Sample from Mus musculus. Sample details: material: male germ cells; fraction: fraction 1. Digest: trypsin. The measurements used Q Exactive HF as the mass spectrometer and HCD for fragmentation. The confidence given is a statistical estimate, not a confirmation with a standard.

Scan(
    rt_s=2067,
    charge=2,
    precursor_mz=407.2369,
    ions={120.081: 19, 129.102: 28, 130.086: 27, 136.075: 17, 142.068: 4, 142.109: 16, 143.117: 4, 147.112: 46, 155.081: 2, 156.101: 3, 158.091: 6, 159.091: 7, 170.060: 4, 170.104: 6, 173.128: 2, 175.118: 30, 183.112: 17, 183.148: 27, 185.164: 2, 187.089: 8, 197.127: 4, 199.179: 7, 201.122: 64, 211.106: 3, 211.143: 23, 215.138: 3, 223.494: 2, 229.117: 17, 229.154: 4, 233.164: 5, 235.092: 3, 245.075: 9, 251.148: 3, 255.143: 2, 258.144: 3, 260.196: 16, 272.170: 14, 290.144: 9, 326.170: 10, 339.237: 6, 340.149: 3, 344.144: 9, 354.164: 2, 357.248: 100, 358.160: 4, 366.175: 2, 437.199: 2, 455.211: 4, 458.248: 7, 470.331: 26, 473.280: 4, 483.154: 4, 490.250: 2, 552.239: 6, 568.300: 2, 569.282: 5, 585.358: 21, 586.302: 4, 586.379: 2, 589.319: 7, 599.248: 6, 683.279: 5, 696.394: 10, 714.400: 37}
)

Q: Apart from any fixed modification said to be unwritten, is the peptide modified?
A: No reportable modification.

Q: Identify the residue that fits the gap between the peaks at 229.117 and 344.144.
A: Measured gap 115.027 versus residue mass 115.027: a match to aspartate (D).

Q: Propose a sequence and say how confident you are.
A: VEDLPLK
Posterior probability: 0.99

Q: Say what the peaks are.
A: 357.248 is y3+, 201.122 is a2+, 147.112 is y1+, 714.400 is y6+, 129.102 is y1-H2O+, 130.086 is y1-NH3+, 183.148 is int LP-CO, 470.331 is y4+, 211.143 is int LP, 585.358 is y5+, 229.117 is b2+, 260.196 is y2+, 696.394 is y6-H2O+, 326.170 is int DLP, 245.075 is int ED, 344.144 is b3+, 339.237 is y3-H2O+, 358.160 is int EDL, 455.211 is int EDLP, 340.149 is int EDL-H2O, 211.106 is b2-H2O+

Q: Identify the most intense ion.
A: Ion y3+ is the peak at m/z 357.248: the last 3 residues (PLK), charge 1+.

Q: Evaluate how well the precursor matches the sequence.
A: Theoretical m/z = 407.2395, thus error = -6.3 ppm.

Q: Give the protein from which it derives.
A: Pericentriolar material 1 protein (Pcm1, Q9R0L6), residues 1967 to 1973.